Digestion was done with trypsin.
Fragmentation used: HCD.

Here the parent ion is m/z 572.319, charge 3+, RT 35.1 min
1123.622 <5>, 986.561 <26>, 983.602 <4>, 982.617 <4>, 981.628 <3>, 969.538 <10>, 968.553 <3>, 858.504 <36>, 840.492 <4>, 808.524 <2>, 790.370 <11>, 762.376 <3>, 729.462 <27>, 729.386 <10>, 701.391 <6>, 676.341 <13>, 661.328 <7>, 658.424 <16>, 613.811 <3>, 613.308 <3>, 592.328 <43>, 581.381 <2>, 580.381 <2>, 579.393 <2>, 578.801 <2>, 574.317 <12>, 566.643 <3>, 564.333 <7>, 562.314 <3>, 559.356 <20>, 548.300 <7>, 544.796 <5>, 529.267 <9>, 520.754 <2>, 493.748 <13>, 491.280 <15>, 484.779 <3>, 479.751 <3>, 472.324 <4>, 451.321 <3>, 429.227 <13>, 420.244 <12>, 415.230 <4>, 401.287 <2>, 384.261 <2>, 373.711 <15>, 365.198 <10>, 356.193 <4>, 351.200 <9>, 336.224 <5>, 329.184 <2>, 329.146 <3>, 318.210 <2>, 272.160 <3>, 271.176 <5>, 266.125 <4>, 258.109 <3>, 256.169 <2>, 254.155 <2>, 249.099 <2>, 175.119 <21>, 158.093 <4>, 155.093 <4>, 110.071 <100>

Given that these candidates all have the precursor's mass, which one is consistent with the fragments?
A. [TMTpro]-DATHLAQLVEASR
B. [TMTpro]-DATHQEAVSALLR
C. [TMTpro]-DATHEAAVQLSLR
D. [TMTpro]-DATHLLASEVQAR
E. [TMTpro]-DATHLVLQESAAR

Answer B: [TMTpro]-DATHQEAVSALLR. Matched b and y ions stand at 9 for A, 19 for B, 9 for C, 9 for D and 10 for E.

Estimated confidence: 99%
Identified fragments: imm. H = 110.071, y1-NH3 = 158.093, y1 = 175.119, int. QE = 258.109, int. HQ = 266.125, y2-NH3 = 271.176, int. SAL = 272.160, int. QEA = 329.146, int. AVSA = 329.184, b4-H2O(2+) = 356.193, b4(2+) = 365.198, y3-NH3 = 384.261, y3 = 401.287, b1 = 420.244, b5(2+) = 429.227, y4 = 472.324, y9-H2O(2+) = 484.779, b2 = 491.280, b6(2+) = 493.748, b7-NH3(2+) = 520.754, b7(2+) = 529.267, y5 = 559.356, y10(2+) = 562.314, a3 = 564.333, precursor-NH3(3+) = 566.643, b3-H2O = 574.317, b8(2+) = 578.801, b3 = 592.328, b9-H2O(2+) = 613.308, b9-H2O(2+) 13C = 613.811, y6 = 658.424, a4 = 701.391, b4 = 729.386, y7 = 729.462, y8-H2O = 840.492, y8 = 858.504, y9-H2O = 968.553, y9-NH3 = 969.538, y9 = 986.561, y10 = 1123.622